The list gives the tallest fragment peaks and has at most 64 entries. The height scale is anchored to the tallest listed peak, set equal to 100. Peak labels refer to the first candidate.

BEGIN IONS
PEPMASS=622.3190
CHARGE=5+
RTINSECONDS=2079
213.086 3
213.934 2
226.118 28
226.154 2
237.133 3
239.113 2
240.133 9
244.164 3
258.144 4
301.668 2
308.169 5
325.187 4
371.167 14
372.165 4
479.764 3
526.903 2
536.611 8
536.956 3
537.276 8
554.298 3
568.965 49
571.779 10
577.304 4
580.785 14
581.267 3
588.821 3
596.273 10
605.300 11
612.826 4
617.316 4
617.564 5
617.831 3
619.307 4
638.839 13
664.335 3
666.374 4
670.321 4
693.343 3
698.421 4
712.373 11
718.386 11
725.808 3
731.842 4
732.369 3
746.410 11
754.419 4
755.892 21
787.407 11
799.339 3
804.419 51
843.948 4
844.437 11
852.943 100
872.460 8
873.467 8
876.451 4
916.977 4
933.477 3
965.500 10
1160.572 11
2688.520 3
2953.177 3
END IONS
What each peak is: 638.839 [y10^2] | 712.373 [y11^2] | 755.892 [y12^2] | 804.419 [y13^2] | 536.611 [y13^3] | 852.943 [y14^2] | 568.965 [y14^3] | 916.977 [y15^2] | 965.500 [y16^2] | 308.169 [b3] | 605.300 [b6] | 718.386 [b7] | 876.451 [b9] | 933.477 [b10] | 843.948 [y14-H2O^2] | 844.437 [y14-NH3^2] | 787.407 [b8-H2O] | 537.276 [b12-H2O^2] | 1160.572 [b13-H2O] | 580.785 [b13-H2O^2] | 693.343 [b15-H2O^2] | 577.304 [a6] | 226.118 [int(PQ)] | 226.154 [int(KP)] | 240.133 [int(EK-H2O)] | 258.144 [int(EK)] | 596.273 [int(PSFTY)]
Likeliest peptide: LGHPEALSAGTGSPQPPSFTYAQQREKPR
Confidence: probable, 90%
Not ruled out: none
PTMs: none
Monoisotopic mass: 3106.5584 Da
Matched intensity: 74%
Backbone bonds with an ion: 12 of 28
Measured neutral mass: 3106.559 Da
Order not shown by the fragments: L1-H3, P4-A6, S8-A9, T11-S13, T20-R29

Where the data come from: Taxonomy: Homo sapiens. Recorded for this sample: clinical group: rheumatoid arthritis; material: CD14+ monocytes; method: LC-MS/MS Q Exactive. Digestion protease: trypsin. The peptide ions were fragmented by HCD.